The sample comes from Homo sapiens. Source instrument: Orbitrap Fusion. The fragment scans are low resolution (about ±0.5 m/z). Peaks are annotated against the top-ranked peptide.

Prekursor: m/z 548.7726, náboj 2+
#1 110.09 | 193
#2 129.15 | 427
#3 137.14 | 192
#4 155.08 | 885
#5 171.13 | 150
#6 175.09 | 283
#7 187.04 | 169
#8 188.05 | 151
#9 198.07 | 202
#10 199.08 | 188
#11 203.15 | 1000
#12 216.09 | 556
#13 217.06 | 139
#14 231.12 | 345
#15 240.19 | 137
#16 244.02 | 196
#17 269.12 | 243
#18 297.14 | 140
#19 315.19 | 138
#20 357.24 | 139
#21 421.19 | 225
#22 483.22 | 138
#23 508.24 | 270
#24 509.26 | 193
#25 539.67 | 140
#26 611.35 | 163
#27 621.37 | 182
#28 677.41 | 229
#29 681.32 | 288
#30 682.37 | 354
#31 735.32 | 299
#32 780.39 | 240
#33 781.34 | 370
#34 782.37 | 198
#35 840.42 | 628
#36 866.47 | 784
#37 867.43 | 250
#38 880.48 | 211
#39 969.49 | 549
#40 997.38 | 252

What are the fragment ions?
y(1) +K(+8) (155.08); y(3) +HE (421.19); y(4) +S (508.24); y(5) +L (621.37); y(6) +N (735.32); y(7) +M (866.47); y(8) +M (997.38); b(2) +VM (231.12); y(1)-H2O (137.14); a(2) (203.15); parent-H2O^2+ (539.67); imm. H (110.09); y(7) isotope (867.43)

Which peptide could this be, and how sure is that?
VMMNLSHEK(+8) - 99%

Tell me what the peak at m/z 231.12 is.
The annotation at m/z 231.12 is b(2), which stands for the first 2 residues (VM), charge 1+.

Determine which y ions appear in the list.
y1, y3, y4, y5, y6, y7 and y8.

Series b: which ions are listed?
b2.